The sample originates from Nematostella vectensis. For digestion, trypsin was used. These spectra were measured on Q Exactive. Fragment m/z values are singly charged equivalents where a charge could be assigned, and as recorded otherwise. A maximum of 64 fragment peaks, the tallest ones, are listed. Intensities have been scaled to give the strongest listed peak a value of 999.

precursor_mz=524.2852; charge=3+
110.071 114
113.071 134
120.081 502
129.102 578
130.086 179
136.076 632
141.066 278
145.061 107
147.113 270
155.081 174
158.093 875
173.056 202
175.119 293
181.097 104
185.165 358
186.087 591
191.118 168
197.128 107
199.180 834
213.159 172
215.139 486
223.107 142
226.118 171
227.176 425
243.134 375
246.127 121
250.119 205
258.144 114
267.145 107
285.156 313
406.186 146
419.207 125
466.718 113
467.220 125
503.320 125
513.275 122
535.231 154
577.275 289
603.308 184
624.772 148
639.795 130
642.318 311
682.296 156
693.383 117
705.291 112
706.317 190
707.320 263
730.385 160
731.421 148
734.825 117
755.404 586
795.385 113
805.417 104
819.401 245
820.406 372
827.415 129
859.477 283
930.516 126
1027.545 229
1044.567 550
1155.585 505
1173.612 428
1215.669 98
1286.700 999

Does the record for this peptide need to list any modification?
None.

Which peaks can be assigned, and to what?
129.102 -> y1-H2O | 130.086 -> y1-NH3 | 147.113 -> y1 | 158.093 -> a2 | 186.087 -> b2 | 258.144 -> y2-H2O | 267.145 -> b3-H2O | 285.156 -> b3 | 503.320 -> y4 | 693.383 -> y12++ | 731.421 -> y6 | 930.516 -> y8 | 1027.545 -> y9-NH3 | 1044.567 -> y9 | 1173.612 -> y10 | 1286.700 -> y11

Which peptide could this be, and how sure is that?
NAVLENAQDIKVEK
Estimated confidence: 99%
Runners-up: none in contention

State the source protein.
ATP-binding cassette sub-family F member 1 (NEMVEDRAFT_v1g172449, A7SNE4), residues 17 to 30.

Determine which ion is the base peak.
m/z 1286.700 is y11: the last 11 residues (LENAQDIKVEK), charge 1+.

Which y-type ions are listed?
y1, y4, y6, y8, y9, y10, y11 and y12.